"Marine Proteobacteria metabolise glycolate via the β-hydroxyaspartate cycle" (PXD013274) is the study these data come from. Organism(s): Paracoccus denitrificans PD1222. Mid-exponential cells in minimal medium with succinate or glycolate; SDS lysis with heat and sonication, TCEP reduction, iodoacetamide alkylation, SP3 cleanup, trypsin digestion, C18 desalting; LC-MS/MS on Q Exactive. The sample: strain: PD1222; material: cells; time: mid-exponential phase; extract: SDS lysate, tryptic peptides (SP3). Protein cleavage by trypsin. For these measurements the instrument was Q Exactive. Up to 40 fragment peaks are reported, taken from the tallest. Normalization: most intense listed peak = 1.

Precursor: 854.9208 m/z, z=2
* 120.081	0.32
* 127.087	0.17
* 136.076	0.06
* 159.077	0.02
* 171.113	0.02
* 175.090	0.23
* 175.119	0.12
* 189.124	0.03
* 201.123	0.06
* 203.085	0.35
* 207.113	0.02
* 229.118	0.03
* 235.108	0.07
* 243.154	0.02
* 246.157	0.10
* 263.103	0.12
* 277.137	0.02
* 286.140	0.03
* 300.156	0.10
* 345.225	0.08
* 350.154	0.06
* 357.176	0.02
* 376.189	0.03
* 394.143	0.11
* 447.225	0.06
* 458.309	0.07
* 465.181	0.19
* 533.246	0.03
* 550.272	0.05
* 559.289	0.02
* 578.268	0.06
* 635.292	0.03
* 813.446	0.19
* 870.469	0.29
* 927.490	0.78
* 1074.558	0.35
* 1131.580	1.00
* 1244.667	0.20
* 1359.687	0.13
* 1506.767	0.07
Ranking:
1. AMFDLGFGGPEELVAR [99%]
Precursor mass error: -1.2 ppm | Intensity explained: 89% | Bonds covered: 12 of 15 | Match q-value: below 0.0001 | Protein match: Periplasmic glucan biosynthesis protein, MdoG (Pden_4350, A1BA70)
Ion assignments:
* 120.081	0.32 [immonium F]
* 127.087	0.17 [?]
* 136.076	0.06 [?]
* 159.077	0.02 [?]
* 171.113	0.02 [int LG]
* 175.090	0.23 [a2]
* 175.119	0.12 [y1]
* 189.124	0.03 [?]
* 201.123	0.06 [int DL-CO]
* 203.085	0.35 [b2]
* 207.113	0.02 [?]
* 229.118	0.03 [int DL]
* 235.108	0.07 [int FD-CO]
* 243.154	0.02 [?]
* 246.157	0.10 [y2]
* 263.103	0.12 [int FD]
* 277.137	0.02 [?]
* 286.140	0.03 [int DLG]
* 300.156	0.10 [?]
* 345.225	0.08 [y3]
* 350.154	0.06 [b3]
* 357.176	0.02 [?]
* 376.189	0.03 [int FDL]
* 394.143	0.11 [int MFD]
* 447.225	0.06 [?]
* 458.309	0.07 [y4]
* 465.181	0.19 [b4]
* 533.246	0.03 [?]
* 550.272	0.05 [a5]
* 559.289	0.02 [?]
* 578.268	0.06 [b5]
* 635.292	0.03 [b6]
* 813.446	0.19 [y7]
* 870.469	0.29 [y8]
* 927.490	0.78 [y9]
* 1074.558	0.35 [y10]
* 1131.580	1.00 [y11]
* 1244.667	0.20 [y12]
* 1359.687	0.13 [y13]
* 1506.767	0.07 [y14]